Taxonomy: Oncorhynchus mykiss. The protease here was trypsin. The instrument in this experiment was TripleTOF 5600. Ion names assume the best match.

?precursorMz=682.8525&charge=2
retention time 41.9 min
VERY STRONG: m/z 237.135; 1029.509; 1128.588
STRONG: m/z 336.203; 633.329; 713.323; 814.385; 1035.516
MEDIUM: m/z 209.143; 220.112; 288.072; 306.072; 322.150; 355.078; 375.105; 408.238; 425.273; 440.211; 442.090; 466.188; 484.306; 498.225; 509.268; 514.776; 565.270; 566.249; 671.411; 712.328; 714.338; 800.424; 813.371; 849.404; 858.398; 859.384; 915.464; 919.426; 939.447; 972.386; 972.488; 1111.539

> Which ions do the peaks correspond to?
1128.588 = y10 | 1029.509 = y9 | 237.135 = b2 | 336.203 = b3 | 633.329 = y11++ | 209.143 = a2 | 408.238 = y3-NH3 | 972.488 = y8 | 565.270 = b6 | 915.464 = y7 | 671.411 = y5 | 1111.539 = y10-NH3

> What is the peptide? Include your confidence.
1. VHVGGDEFVHLR - 99%